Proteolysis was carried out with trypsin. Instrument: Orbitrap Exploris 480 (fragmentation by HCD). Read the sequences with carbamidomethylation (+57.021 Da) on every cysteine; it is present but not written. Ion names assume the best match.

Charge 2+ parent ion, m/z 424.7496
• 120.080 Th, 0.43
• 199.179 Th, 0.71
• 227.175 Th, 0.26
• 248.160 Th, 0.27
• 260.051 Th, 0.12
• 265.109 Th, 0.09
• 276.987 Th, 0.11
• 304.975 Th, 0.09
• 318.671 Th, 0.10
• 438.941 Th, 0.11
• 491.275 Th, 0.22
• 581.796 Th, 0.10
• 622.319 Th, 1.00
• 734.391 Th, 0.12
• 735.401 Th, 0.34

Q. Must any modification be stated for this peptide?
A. Nope.

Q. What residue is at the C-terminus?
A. K, lysine.

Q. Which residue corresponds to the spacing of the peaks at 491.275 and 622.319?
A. The gap is 131.044, which matches methionine (M), residue mass 131.040.

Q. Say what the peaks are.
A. y2+ = 248.160, y5+ = 491.275, y6+ = 622.319, y7+ = 735.401, b2+ = 227.175, a2+ = 199.179

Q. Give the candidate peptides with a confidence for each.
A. ILMGSVTK [0.98]